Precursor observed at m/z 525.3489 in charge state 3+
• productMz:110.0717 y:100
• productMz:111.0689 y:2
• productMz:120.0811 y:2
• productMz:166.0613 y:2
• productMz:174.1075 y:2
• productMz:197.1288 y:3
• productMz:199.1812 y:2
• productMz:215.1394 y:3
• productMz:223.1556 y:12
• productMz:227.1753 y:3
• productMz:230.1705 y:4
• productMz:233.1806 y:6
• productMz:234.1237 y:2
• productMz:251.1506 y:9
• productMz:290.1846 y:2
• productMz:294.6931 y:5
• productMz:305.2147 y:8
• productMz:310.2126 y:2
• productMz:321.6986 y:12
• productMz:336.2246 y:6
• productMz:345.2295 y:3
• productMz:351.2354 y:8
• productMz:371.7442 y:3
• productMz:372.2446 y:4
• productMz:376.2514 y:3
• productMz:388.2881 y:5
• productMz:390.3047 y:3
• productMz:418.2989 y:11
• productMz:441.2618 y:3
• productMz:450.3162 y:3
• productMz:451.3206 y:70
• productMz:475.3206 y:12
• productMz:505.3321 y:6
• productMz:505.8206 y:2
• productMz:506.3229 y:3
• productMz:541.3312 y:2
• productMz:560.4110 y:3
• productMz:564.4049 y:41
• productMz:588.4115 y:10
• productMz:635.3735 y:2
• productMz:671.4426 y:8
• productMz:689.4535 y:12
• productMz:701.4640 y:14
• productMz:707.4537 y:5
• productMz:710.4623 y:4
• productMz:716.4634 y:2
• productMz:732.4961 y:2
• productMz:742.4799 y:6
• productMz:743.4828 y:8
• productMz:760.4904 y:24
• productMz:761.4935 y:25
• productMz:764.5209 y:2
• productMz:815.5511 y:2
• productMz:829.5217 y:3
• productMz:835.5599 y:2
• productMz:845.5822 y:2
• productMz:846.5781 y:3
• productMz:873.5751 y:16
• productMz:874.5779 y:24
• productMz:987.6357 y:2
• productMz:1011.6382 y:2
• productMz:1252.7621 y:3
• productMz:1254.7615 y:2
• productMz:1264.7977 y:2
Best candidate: (tmtpro)-LGITALHIK(tmtpro), 0.99
Calculated monoisotopic mass: 1573.0212 Da | Intensity explained: 66% | Bond coverage: 7 of 8 | Termini: one end was not made by the enzyme
Peaks accounted for:
mz,ion
110.0717,imm H
451.3206,y1
564.4049,y2
760.4904,b5
873.5751,b6
701.4640,y3
223.1556,LH-CO internal
475.3206,b2
689.4535,b4
418.2989,b1
251.1506,LH internal
671.4426,b4-H2O
351.2354,y3 2+
305.2147,whole tag
742.4799,b5-H2O
197.1288,IT-H2O internal
390.3047,a1
560.4110,a3
215.1394,IT internal
732.4961,a5
845.5822,a6
505.8206,b7 2+

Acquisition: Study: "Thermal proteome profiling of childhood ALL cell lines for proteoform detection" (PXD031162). Biological source: Homo sapiens. Recorded for this sample: material: cells; health: childhood B cell precursor acute lymphoblastic leukemia; extract: soluble protein after heat treatment; fraction: 57. For digestion, trypsin was used. For these measurements the instrument was Q Exactive HF and fragmentation was done by HCD.